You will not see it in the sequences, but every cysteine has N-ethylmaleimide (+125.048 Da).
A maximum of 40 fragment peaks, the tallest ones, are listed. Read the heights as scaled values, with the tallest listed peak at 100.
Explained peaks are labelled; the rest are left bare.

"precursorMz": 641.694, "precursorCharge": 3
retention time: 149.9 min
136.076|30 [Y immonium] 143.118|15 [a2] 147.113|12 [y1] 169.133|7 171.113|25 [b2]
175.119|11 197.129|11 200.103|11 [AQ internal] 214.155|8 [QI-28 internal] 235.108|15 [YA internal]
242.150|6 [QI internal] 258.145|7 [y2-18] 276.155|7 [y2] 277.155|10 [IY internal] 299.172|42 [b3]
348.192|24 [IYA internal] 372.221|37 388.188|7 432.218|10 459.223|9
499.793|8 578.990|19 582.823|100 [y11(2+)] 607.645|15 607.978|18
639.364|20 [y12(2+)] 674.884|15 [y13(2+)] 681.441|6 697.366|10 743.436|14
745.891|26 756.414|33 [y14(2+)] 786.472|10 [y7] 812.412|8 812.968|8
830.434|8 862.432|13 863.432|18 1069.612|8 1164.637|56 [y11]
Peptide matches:
- VAQIYALPGSHGIQLVEK [99%]
Explained intensity: 62% | Order taken from the database: V1-A2, P8-H11, G12-V16

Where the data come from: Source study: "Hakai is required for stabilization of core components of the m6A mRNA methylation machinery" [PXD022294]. The sample is from Drosophila melanogaster. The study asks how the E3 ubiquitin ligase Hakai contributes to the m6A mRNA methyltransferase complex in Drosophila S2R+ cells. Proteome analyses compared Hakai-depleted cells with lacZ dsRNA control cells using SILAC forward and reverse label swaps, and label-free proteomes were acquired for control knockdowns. Recorded for this sample: strain: S2R+; material: cells; genotype: control knockdown (lacZ dsRNA). Proteolysis was carried out with trypsin. The instrument in this experiment was Q Exactive Plus; ions were fragmented by HCD.